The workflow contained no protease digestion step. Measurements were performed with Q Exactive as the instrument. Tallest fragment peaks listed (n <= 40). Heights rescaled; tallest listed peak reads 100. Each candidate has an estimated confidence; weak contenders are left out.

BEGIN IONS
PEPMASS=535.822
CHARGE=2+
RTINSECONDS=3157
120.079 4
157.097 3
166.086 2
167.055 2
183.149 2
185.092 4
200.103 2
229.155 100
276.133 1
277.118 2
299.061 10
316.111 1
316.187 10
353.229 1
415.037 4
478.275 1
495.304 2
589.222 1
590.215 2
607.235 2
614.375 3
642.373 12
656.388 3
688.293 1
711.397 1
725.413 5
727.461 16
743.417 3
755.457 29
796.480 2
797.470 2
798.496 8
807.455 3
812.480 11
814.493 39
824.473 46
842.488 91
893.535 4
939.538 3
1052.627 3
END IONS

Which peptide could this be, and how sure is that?
VPRAAFLSPL (99%)

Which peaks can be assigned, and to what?
* 229.155 = y2
* 842.488 = b8
* 824.473 = b8-H2O
* 814.493 = a8
* 755.457 = b7
* 727.461 = a7
* 642.373 = b6
* 316.187 = y3
* 185.092 = SP internal
* 120.079 = immonium F
* 614.375 = a6
* 157.097 = SP-CO internal
* 939.538 = b9
* 656.388 = PRAAFL internal
* 495.304 = b5
* 353.229 = b3
* 478.275 = b5-NH3

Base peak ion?
The signal at m/z 229.155 is annotated y2: the last 2 residues (PL), charge 1+.

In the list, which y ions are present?
y2 and y3.

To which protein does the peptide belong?
Endoplasmic reticulum resident protein 29 (ERP29, P30040), residues 5 to 14.